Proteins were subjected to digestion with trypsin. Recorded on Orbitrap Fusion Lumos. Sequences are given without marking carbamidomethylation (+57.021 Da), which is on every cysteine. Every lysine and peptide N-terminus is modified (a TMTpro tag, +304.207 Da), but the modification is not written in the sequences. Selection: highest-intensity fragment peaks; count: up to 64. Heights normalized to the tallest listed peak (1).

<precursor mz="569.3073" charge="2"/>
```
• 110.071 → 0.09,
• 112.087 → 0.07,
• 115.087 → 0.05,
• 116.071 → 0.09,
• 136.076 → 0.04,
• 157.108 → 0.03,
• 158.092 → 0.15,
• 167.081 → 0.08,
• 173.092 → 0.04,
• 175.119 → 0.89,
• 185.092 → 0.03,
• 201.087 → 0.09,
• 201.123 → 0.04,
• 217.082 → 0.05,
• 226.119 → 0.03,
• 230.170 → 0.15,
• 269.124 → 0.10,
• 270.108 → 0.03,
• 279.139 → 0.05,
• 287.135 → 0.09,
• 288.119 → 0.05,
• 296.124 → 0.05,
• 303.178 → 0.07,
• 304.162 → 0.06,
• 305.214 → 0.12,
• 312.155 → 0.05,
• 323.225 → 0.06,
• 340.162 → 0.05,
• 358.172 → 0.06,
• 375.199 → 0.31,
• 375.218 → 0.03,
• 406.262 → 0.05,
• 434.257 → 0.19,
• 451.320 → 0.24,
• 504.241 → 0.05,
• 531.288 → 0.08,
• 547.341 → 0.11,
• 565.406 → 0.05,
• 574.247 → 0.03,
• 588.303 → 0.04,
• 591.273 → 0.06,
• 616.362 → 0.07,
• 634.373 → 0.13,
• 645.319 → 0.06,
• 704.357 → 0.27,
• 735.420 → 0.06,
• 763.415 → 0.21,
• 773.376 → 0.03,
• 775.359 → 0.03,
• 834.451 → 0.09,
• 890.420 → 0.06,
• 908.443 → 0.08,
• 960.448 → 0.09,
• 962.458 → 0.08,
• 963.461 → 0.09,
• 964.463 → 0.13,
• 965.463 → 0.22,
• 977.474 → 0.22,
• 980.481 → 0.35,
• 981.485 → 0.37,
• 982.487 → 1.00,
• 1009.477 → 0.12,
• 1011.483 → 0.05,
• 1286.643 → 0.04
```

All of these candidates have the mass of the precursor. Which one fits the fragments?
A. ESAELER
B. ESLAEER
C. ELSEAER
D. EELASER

C. In terms of matched b and y ions, the counts are 5 for A, 7 for B, 11 for C and 5 for D.

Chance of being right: 99%
What each peak is: [(112.087, "imm R-NH3"), (157.108, "y1-H2O"), (158.092, "y1-NH3"), (175.119, "y1"), (270.108, "internal-SEA-H2O"), (287.135, "y2-NH3"), (288.119, "internal-SEA"), (304.162, "y2"), (305.214, "tag ion"), (358.172, "y3-NH3"), (375.199, "y3"), (406.262, "a1"), (434.257, "b1"), (504.241, "y4"), (547.341, "b2"), (574.247, "y5-NH3"), (591.273, "y5"), (616.362, "b3-H2O"), (634.373, "b3"), (704.357, "y6"), (735.420, "a4"), (763.415, "b4"), (834.451, "b5")]